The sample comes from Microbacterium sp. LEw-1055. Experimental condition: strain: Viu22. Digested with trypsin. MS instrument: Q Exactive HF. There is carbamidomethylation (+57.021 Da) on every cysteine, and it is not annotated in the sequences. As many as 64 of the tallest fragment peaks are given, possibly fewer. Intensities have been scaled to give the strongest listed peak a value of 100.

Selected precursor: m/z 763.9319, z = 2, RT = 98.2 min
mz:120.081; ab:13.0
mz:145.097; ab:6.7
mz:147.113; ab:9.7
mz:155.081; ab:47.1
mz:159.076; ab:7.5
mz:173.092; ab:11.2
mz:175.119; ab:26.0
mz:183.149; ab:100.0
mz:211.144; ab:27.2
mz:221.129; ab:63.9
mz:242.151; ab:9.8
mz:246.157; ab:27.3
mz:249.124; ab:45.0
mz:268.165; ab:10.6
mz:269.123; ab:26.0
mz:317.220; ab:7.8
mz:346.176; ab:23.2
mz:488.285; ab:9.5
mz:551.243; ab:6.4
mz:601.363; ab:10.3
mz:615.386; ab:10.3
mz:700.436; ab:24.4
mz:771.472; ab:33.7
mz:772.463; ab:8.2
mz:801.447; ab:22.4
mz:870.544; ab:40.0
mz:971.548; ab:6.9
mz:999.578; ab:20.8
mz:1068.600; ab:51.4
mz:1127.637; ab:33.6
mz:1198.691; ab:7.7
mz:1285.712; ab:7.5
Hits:
- AGLSAQEVAVLLEAR, 99%
Modified residues: none
Elemental formula: C66H115N19O22
Calculated mass: 1525.8464 Da
Precursor mass error: +1.9 ppm
Share of listed intensity explained: 33%
Bond coverage: 11 of 14
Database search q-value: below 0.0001
Peak assignments: y1 at 175.12, b3 at 242.15, y2 at 246.16, y4 at 488.29, y5 at 601.36, y6 at 700.44, y7 at 771.47, y8 at 870.54, y9 at 999.58, y10 at 1127.64, y11 at 1198.69, y12 at 1285.71
Likely co-fragmented peptide: TFPIPGIADNAIGLK, charge 2, m/z 763.93; its peaks: y1 at 147.11, b2 at 249.12, y3 at 317.22, b3 at 346.18, y6 at 615.39, y8 at 801.45, y10 at 971.55, y11 at 1068.60